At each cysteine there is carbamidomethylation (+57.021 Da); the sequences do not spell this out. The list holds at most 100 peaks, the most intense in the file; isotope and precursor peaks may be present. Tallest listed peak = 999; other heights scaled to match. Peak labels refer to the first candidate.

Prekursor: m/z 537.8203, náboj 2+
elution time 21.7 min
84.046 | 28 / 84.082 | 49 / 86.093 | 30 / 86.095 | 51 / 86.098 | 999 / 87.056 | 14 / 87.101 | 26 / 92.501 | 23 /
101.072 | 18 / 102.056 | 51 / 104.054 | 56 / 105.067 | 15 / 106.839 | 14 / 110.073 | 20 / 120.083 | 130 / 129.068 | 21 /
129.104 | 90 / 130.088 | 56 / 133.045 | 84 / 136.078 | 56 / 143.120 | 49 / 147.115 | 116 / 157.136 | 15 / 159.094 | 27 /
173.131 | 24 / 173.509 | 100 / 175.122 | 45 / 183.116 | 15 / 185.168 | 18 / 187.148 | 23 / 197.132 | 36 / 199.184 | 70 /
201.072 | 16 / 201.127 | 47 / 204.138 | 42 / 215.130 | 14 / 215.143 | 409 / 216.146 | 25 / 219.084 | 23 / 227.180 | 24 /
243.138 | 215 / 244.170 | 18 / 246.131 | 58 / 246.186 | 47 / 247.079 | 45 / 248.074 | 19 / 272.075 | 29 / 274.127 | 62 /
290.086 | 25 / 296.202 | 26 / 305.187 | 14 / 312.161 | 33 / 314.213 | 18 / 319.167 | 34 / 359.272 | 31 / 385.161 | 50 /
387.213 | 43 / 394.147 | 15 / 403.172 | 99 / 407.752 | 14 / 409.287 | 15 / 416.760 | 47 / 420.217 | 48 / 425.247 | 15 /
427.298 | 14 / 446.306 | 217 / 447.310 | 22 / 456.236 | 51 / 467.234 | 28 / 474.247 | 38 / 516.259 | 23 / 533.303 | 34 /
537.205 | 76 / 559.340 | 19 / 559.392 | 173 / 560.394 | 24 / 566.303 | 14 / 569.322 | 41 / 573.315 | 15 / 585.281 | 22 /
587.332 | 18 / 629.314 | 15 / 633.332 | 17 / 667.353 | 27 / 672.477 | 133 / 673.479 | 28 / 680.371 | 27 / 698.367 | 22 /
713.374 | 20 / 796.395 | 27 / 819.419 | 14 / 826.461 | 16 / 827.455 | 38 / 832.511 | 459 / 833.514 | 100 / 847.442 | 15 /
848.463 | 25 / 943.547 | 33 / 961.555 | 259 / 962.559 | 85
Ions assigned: y1 +K at 147.115, y2 +V at 246.186, y3 +L at 359.272, y4 +S at 446.306, y5 +I at 559.392, y6 +L at 672.477, y7 +C at 832.511, y7++ at 416.760, y8 +E at 961.555, b2 +IE at 243.138, b3 +C at 403.172, b4 +L at 516.259, y1-H2O at 129.104, y1-NH3 at 130.088, y7-H2O++ at 407.752, y8-H2O at 943.547, b3-H2O at 385.161, b6-H2O at 698.367, a2 at 215.143, int. IS-CO at 173.131, int. IS-H2O at 183.116, int. LI-CO at 199.184, int. IS at 201.127, int. LI at 227.180, int. CL-CO at 246.131, int. EC-H2O at 272.075, int. CL at 274.127, int. EC at 290.086, int. LIS-H2O at 296.202, int. LIS at 314.213, int. CLI at 387.213, int. LISL at 427.298, int. CLIS at 474.247, immonium E-H2O at 84.046, immonium K-NH3 at 84.082, immonium L/I at 86.098, immonium E at 102.056, immonium C(cam) at 133.045, immonium L/I isotope at 87.101, a2 isotope at 216.146, y4 isotope at 447.310, y5 isotope at 560.394, y6 isotope at 673.479, y7 isotope at 833.514, y8 isotope at 962.559
First choice: IECLISLVK (very high, 99%)
Chemical formula: C48H87N11O14S
Calculated mass: 1073.6155 Da
Error: +9.8 ppm
Cleavages seen: 8 of 8
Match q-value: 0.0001
Protein match: Urea amidolyase (DUR1,2, P32528)
Position in protein: 1463-1471
Order not shown by the fragments: none

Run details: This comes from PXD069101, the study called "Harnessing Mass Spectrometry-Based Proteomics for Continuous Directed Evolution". The sample originates from Saccharomyces cerevisiae. The digestion used trypsin. Fragmentation used: HCD.